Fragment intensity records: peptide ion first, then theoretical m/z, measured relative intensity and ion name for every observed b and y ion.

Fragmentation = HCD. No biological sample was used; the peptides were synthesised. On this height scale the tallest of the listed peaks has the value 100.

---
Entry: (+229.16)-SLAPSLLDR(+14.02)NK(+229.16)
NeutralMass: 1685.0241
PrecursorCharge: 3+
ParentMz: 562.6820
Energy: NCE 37
Mz: [317.202, 330.721, 376.276, 388.235, 430.286, 444.777, 490.319, 501.323, 544.835, 593.361, 598.376, 598.864, 628.880, 655.885, 660.435, 685.408, 798.492, 888.546, 911.576, 1026.603, 1088.662, 1185.715, 1256.752]
rel: [31, 100, 25, 4, 34, 3, 49, 79, 2, 43, 2, 7, 23, 6, 5, 54, 24, 1, 5, 19, 1, 13, 3]
annotation: ["b1", "y3^2", "y1", "y4^2", "b2", "y5^2", "y2", "b3", "y7^2", "y8^2", "b4", "b9^2", "y9^2", "b10^2", "y3", "b5", "b6", "y5", "b7", "b8", "y7", "y8", "y9"]

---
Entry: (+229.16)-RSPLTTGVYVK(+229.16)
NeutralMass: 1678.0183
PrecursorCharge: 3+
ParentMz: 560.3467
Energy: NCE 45
Mz: [193.639, 237.155, 285.682, 342.224, 369.242, 376.276, 386.271, 392.748, 443.271, 471.782, 473.303, 475.344, 521.316, 570.356, 602.848, 638.407, 683.440, 737.476, 784.488, 794.497, 885.536, 895.545, 942.557, 996.593, 1041.625, 1204.689]
rel: [11, 7, 3, 9, 10, 100, 13, 8, 10, 35, 5, 66, 10, 3, 3, 62, 6, 6, 3, 11, 4, 5, 24, 7, 6, 2]
annotation: ["b1^2", "b2^2", "b3^2", "b4^2", "y4^2", "y1", "b1", "b5^2", "b6^2", "b7^2", "b2", "y2", "b8^2", "b3", "b9^2", "y3", "b4", "y4", "b5", "y5", "b6", "y6", "b7", "y7", "b8", "b9"]

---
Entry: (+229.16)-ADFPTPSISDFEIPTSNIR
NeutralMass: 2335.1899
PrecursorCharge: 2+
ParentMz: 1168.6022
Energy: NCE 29
Mz: [175.119, 288.203, 301.207, 402.246, 416.234, 489.278, 563.303, 660.355, 687.378, 761.403, 788.404, 800.462, 887.455, 929.505, 945.488, 960.989, 1058.572, 1076.573, 1145.604, 1191.600, 1260.631, 1278.632, 1391.717, 1407.699, 1478.749, 1536.742, 1575.801, 1649.826, 1676.849, 1773.902, 1920.970]
rel: [11, 2, 13, 2, 100, 3, 58, 7, 45, 36, 3, 21, 2, 3, 6, 6, 11, 51, 5, 6, 34, 16, 3, 3, 3, 18, 39, 24, 6, 49, 29]
annotation: ["y1", "y2", "b1", "y3", "b2", "y4", "b3", "b4", "y6", "b5", "y14^2", "y7", "y16^2", "y8", "b7", "y17^2", "b8", "y9", "b9", "y10", "b10", "y11", "y12", "b11", "y13", "b12", "y14", "b13", "y15", "y16", "y17"]

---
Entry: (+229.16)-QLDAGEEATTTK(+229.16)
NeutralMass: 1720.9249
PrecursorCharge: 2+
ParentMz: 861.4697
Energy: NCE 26
Mz: [358.229, 376.276, 471.313, 477.323, 578.371, 586.340, 657.377, 679.419, 714.398, 750.456, 843.441, 879.498, 972.484, 1008.541, 1043.521, 1065.562, 1136.600, 1144.568, 1245.616, 1251.627, 1346.664, 1364.711]
rel: [30, 18, 23, 12, 11, 100, 16, 14, 5, 18, 20, 18, 18, 5, 8, 19, 79, 7, 5, 20, 7, 22]
annotation: ["b1", "y1", "b2", "y2", "y3", "b3", "b4", "y4", "b5", "y5", "b6", "y6", "b7", "y7", "b8", "y8", "y9", "b9", "b10", "y10", "b11", "y11"]

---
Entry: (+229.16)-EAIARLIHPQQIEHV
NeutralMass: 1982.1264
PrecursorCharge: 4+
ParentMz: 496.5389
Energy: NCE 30
Mz: [118.086, 255.145, 359.213, 378.571, 384.188, 385.740, 425.725, 442.282, 453.608, 496.295, 498.824, 533.989, 543.334, 567.353, 577.003, 622.690, 625.330, 679.909, 743.938, 753.389, 800.480, 850.442, 865.002, 996.640]
rel: [3, 7, 1, 2, 2, 2, 50, 2, 7, 30, 12, 7, 1, 100, 19, 4, 5, 3, 3, 3, 2, 2, 4, 1]
annotation: ["y1", "y2", "b1", "b8^3", "y3", "b5^2", "y7^2", "b6^2", "b10^3", "b11^3", "b7^2", "b12^3", "b3", "b8^2", "b13^3", "b14^3", "y5", "b10^2", "b11^2", "y6", "b12^2", "y7", "b13^2", "b7"]

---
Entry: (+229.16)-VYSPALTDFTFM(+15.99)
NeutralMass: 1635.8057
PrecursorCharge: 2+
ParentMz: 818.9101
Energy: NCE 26
Mz: [166.053, 313.122, 329.239, 414.169, 492.302, 561.238, 579.334, 676.265, 747.424, 777.312, 860.508, 890.396, 961.556, 1076.583, 1223.651, 1324.699, 1471.767]
rel: [57, 100, 5, 28, 8, 9, 24, 3, 43, 5, 59, 1, 37, 51, 40, 51, 9]
annotation: ["y1", "y2", "b1", "y3", "b2", "y4", "b3", "y5", "b5", "y6", "b6", "y7", "b7", "b8", "b9", "b10", "b11"]

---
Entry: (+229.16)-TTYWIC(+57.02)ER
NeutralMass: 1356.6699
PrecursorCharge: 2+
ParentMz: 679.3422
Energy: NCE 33
Mz: [175.119, 304.162, 331.218, 432.266, 464.192, 577.276, 595.329, 763.356, 781.408, 894.492, 926.419, 1027.467, 1054.523]
rel: [100, 14, 40, 29, 15, 15, 76, 24, 98, 57, 28, 39, 11]
annotation: ["y1", "y2", "b1", "b2", "y3", "y4", "b3", "y5", "b4", "b5", "y6", "y7", "b6"]